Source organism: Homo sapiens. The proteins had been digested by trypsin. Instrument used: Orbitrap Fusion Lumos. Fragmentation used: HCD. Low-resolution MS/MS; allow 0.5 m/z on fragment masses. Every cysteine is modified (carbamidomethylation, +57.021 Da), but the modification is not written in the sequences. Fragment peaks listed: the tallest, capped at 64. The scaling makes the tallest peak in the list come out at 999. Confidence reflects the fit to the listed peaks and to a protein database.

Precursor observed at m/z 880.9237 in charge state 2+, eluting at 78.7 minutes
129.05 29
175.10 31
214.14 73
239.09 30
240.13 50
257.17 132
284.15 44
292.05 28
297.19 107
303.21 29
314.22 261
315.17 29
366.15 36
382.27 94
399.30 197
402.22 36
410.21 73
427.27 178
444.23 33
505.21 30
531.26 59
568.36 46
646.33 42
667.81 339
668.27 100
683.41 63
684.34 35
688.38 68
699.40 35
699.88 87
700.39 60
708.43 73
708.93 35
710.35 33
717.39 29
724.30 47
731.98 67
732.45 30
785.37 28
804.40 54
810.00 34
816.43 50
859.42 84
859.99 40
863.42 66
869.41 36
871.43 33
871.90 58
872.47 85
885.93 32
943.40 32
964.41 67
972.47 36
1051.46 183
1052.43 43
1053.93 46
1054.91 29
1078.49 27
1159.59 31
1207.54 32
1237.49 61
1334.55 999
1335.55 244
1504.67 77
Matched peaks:
mz,ion
175.10,y1
239.09,b2-H2O
240.13,b2-NH3
257.17,b2
297.19,b3-NH3
303.21,y2
314.22,b3
399.30,a4
402.22,y3
410.21,b4-NH3
427.27,b4
531.26,y4
646.33,y5
667.81,y11^2+
699.40,y6-H2O
700.39,y6-NH3
710.35,b6
717.39,y6
724.30,y12^2+
804.40,y7
871.90,precursor-H2O^2+
964.41,y8
1051.46,y9
1052.43,y9 M+1
1237.49,y10
1334.55,y11
1335.55,y11 M+1
1504.67,y13
Leading candidate: VR[Deamidated]GLPWSCSADEVQR
Confidence in the match: 90%
Other possibilities: none close
Molecular formula: C74H117N23O25S
Calculated monoisotopic mass: 1759.8312 Da
Intensity explained: 67%
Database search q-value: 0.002
Source protein: Heterogeneous nuclear ribonucleoprotein H (HNRNPH1, P31943)
Taxon: Homo sapiens
Observed mass: 1759.833 Da
Order not shown by the fragments: V1-R2